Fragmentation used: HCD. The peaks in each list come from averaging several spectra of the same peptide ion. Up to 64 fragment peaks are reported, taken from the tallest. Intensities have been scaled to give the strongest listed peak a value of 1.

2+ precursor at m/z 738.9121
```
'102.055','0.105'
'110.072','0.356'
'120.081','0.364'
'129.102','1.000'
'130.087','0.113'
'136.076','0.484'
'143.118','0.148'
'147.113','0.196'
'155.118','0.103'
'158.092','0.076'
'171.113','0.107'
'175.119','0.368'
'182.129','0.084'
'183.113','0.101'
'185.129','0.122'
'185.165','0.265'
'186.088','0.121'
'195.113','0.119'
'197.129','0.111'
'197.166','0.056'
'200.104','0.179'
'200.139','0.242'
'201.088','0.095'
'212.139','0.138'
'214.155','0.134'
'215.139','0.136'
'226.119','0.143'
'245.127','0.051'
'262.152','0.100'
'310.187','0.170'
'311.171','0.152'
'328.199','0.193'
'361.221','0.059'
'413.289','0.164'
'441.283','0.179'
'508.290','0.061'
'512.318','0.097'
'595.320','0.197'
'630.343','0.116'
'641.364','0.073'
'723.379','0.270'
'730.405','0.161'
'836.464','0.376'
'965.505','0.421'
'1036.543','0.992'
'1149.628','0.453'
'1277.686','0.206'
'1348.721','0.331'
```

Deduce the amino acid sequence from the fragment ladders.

With a charge of 2+, the precursor at m/z 738.9121 amounts to 1475.810 Da as a neutral molecule.

From the C-terminus, the y series, with water plus one proton (19.018) as its origin:
y1 175.119: +156.101 = R
y2 262.152: +87.033 = S
y3 361.221: +99.069 = V
y4 508.290: +147.069 = F
y5 595.320: +87.030 = S
y6 723.379: +128.059 = Q
y7 836.464: +113.085 = L/I
y8 965.505: +129.041 = E
y9 1036.543: +71.038 = A
y10 1149.628: +113.085 = L/I
y11 1277.686: +128.058 = Q
y12 1348.721: +71.035 = A
What remains between the final y ion and the whole peptide (MH+)? 128.10 = K

Reading from the N-terminal end, the b series starts at a proton (1.007):
b2 200.139: +199.132 = perhaps A + K (order unknown)
b3 328.199: +128.060 = Q
b4 441.283: +113.084 = L/I
b5 512.318: +71.035 = A
b6 641.364: +129.046 = E

The peptide comes out as KAQIAELQSFVSR, calculated mass 1475.810 Da. The mass differences alone cannot distinguish L from I.

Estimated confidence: 99%
Peaks accounted for: 175.12 -> y1+, 262.15 -> y2+, 361.22 -> y3+, 508.29 -> y4+, 595.32 -> y5+, 723.38 -> y6+, 836.46 -> y7+, 965.51 -> y8+, 1036.54 -> y9+, 1149.63 -> y10+, 1277.69 -> y11+, 1348.72 -> y12+, 200.14 -> b2+, 328.20 -> b3+, 441.28 -> b4+, 512.32 -> b5+, 641.36 -> b6+, 158.09 -> y1-NH3+, 245.13 -> y2-NH3+, 630.34 -> y11-H2O++, 182.13 -> b2-H2O+, 183.11 -> b2-NH3+, 310.19 -> b3-H2O+, 311.17 -> b3-NH3+, 413.29 -> a4+, 730.41 -> precursor-NH3++, 185.13 -> internal-IA, 200.10 -> internal-AQ, 201.09 -> internal-AE, 102.06 -> Imm-E, 120.08 -> Imm-F